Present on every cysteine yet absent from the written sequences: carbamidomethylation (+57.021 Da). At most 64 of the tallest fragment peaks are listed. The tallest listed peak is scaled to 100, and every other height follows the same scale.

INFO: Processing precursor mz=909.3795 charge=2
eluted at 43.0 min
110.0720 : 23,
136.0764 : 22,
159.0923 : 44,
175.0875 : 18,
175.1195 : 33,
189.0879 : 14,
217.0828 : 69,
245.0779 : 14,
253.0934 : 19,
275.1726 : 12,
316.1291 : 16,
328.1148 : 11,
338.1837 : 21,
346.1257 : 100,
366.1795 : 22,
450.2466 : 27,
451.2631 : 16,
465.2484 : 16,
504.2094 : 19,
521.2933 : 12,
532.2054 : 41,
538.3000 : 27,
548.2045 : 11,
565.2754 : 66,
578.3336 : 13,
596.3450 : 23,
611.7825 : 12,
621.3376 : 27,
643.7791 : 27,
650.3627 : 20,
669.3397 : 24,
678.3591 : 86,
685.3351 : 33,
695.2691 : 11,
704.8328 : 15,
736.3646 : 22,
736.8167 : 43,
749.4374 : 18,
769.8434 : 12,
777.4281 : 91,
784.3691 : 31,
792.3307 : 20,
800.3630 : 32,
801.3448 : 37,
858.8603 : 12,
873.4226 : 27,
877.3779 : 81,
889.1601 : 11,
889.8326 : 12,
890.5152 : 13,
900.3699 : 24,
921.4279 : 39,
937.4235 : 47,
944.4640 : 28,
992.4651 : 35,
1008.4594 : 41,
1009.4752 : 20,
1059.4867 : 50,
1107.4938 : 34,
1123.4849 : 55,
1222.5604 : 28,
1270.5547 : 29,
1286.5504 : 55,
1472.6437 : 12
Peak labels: y1 +R 175.1195, y2 +Y 338.1837, y3 +I 451.2631, y4 +S 538.3000, y5 +M[+15.9949] 685.3351, y6 +D 800.3630, y7 +H 937.4235, y8 +A 1008.4594, y9 +D 1123.4849, y10 +Y 1286.5504, y10^2 643.7791, y11 +W 1472.6437, y11^2 736.8167, y12^2 +E 801.3448, y13^2 +D 858.8603, b2 +TD 217.0828, b3 +E 346.1257, b4 +W 532.2054, b5 +Y 695.2691, y5-CH4SO 621.3376, y6-CH4SO 736.3646, y7-CH4SO 873.4226, y8-CH4SO 944.4640, y9-CH4SO 1059.4867, y10-CH4SO 1222.5604, y10-CH4SO^2 611.7825, y12-H2O^2 792.3307, b3-H2O 328.1148, a2 189.0879, a4 504.2094, prec-CH4SO^2 877.3779, prec-H2O^2 900.3699, internal DE 245.0779, internal HD 253.0934, internal EW 316.1291, Imm-H 110.0720, Imm-Y 136.0764, Imm-W 159.0923
Top candidate: TDEWYDAHDM[+15.9949]SIYR - 0.99
Monoisotopic mass: 1816.7363 Da
Matched intensity: 63%
Bond coverage: 13 of 13
Protein: Kelch-like protein 10 (KLHL10, Q6JEL2)
Location: 551-564
Species: Homo sapiens
Residues the ladder does not order: none

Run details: The sample was prepared from Homo sapiens. Proteolysis was carried out with trypsin. The fragments were produced by HCD.